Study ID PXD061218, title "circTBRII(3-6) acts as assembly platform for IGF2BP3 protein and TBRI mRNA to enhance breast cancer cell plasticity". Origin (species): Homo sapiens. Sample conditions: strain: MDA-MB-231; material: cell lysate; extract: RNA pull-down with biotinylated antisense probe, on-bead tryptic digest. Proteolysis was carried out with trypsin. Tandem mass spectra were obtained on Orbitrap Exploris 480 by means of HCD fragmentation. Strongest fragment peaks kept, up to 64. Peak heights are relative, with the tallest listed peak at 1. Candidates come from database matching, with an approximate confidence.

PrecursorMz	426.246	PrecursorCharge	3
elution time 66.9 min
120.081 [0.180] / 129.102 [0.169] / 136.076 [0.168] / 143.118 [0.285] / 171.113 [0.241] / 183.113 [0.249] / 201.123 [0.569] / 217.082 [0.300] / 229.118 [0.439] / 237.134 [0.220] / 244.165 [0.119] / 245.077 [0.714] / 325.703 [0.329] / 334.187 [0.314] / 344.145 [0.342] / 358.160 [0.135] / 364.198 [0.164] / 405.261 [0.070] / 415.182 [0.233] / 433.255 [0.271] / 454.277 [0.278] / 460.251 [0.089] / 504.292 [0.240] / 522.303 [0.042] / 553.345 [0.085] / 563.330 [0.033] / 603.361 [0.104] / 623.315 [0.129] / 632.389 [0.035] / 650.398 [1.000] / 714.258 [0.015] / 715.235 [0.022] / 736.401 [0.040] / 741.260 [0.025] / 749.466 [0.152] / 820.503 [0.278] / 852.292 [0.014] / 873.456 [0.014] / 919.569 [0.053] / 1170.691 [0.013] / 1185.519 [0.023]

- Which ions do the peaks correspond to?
  129.10 (y1-H2O), 143.12 (internal-VA-CO), 171.11 (internal-VA), 201.12 (a2), 217.08 (internal-DE-CO), 229.12 (b2), 237.13 (internal-VH), 245.08 (internal-DE), 325.70 (y6^2+), 334.19 (internal-PVH), 344.15 (internal-DEV), 358.16 (b3), 415.18 (internal-DEVA), 433.26 (internal-VPVH), 454.28 (y4), 504.29 (internal-PVHVA), 553.35 (y5), 650.40 (y6), 749.47 (y7), 820.50 (y8), 919.57 (y9)

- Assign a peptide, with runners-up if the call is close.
  IDEVAVPVHVAK - very strong, 99%

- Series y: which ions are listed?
  y4, y5, y6, y7, y8 and y9.

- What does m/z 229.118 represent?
  m/z 229.118 = b2; the first 2 residues (ID), charge 1+.

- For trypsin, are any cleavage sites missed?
  The peptide contains none.